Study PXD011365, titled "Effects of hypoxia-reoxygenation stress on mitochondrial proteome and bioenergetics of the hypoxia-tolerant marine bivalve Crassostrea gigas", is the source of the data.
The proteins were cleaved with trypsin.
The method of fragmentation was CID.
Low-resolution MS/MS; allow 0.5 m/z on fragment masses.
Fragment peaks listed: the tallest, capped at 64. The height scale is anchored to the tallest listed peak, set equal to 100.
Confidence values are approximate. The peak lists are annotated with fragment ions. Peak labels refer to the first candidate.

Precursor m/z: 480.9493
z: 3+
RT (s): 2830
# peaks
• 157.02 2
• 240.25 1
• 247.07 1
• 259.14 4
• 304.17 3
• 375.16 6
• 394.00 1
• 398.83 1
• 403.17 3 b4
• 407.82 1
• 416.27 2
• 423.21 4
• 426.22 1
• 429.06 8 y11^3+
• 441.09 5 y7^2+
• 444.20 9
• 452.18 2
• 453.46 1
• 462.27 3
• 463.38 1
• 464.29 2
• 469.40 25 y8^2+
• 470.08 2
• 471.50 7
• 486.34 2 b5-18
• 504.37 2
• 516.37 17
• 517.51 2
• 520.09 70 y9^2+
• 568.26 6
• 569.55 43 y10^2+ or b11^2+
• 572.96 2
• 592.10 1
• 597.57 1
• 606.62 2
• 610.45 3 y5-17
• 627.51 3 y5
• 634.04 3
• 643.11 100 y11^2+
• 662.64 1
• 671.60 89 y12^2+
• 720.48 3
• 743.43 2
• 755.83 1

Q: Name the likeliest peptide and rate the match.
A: {"VGFVTGPRPLLER": "confident"}